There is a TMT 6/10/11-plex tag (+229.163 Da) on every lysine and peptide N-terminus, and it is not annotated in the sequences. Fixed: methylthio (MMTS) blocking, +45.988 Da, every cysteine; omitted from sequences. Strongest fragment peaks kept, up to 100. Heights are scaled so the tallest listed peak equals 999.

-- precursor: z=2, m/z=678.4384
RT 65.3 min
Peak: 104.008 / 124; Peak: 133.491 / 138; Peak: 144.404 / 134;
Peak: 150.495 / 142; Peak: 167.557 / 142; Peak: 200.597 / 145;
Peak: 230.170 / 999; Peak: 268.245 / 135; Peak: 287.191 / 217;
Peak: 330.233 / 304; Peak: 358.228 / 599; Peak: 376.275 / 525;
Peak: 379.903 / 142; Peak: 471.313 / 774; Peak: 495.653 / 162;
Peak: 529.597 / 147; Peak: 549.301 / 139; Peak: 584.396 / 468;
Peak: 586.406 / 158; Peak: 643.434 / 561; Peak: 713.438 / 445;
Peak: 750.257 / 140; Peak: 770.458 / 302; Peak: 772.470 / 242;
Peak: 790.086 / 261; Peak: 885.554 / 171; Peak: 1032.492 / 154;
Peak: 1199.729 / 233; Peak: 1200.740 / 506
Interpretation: GALLEGPLK
Certainty: high
Other contenders: none
Mods: only the fixed ones | Calculated monoisotopic mass: 1354.8590 Da | Cleavages seen: 7 of 8 | Protein: Latent-transforming growth factor beta-binding protein 2 (LTBP2, G1T6Q0) | Position in protein: 429-437 | Organism: Oryctolagus cuniculus | Precursor neutral mass: 1354.862 Da | Order taken from the database: P7-L8
What each peak is: intact tag = 230.170 | b1 = 287.191 | a2 = 330.233 | b2 = 358.228 | y1 = 376.275 | b3 = 471.313 | b4 = 584.396 | y3 = 586.406 | y4 = 643.434 | b5 = 713.438 | b6 = 770.458 | y5 = 772.470 | y6 = 885.554

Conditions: Species sampled: Oryctolagus cuniculus. Conditions of this sample: strain: New Zealand White; material: left ventricular myocardium; tmt channels: daunorubicin-treated and saline control, 3 animals each. Protease for the digest: trypsin. Note that the data were acquired on Q Exactive with HCD fragmentation.